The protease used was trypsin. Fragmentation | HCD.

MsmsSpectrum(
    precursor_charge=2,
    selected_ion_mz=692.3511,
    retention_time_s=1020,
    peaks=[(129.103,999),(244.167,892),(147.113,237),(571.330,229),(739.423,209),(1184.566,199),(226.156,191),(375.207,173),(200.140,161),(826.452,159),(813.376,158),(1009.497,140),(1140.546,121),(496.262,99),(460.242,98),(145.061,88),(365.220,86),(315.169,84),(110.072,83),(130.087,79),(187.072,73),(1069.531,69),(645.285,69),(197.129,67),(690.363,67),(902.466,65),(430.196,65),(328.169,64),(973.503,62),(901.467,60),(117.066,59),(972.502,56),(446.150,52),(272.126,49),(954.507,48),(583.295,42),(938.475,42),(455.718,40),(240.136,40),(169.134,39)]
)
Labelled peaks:
129.103	y1-H2O
130.087	y1-NH3
147.113	y1
169.134	PV-CO internal
197.129	PV internal
200.140	b2
226.156	y2-H2O
244.167	y2
315.169	b3
328.169	PVM internal
365.220	PAPV internal
375.207	y3
430.196	b4
446.150	DDQS internal
455.718	b9(2+)
496.262	PAPVM internal
571.330	y5
645.285	b6
739.423	y7
813.376	b8
826.452	y8
954.507	y9
1009.497	b10
1069.531	y10
1140.546	b11
1184.566	y11
Peptide matches:
1. AKDDQSPAPVMPK: 99%
Modifications: none
Chemical formula: C59H98N16O20S
Error: +0.9 ppm
Measured neutral mass: 1382.688 Da